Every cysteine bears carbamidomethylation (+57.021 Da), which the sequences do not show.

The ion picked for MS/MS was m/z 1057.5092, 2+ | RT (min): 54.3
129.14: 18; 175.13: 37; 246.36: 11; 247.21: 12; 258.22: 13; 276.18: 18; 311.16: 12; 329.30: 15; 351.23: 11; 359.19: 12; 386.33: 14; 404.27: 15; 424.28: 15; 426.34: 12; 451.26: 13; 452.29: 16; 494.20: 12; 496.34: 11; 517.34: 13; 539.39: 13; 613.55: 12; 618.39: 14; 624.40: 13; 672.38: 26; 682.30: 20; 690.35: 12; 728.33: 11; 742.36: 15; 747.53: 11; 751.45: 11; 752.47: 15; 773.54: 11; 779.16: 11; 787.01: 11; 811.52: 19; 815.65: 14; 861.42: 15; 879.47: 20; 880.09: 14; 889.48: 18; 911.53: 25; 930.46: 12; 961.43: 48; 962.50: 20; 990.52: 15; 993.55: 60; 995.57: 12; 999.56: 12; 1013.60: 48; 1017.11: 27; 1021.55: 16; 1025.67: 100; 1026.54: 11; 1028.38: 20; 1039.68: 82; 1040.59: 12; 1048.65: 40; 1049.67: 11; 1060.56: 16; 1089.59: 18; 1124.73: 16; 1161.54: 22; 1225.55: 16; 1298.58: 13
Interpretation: KFQYGQHTVTLETGMM[Oxidation]AR
Estimated confidence: 50%
Not ruled out: KFQYGQHTVTLETGM[Oxidation]MAR (confidence 50%)
Positional isomers that this scan does not fully resolve.
Peak assignments, taking the likeliest candidate:
  175.13 y1
  682.30 y6
  811.52 y7
  1025.67 y9
  1124.73 y10
  1225.55 y11
  613.55 y11(2+)
  993.55 y17(2+)
  276.18 b2
  404.27 b3
  624.40 b5
  752.47 b6
  889.48 b7
  990.52 b8
  1089.59 b9
  258.22 b2-H2O
  386.33 b3-H2O
  539.39 a4
  861.42 a7 or b15(2+)
  1048.65 precursor-H2O(2+)
  1026.54 y9+i

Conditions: Digestion enzyme: trypsin. Data acquired on Orbitrap Fusion Lumos. Fragment tolerance: 0.5 m/z.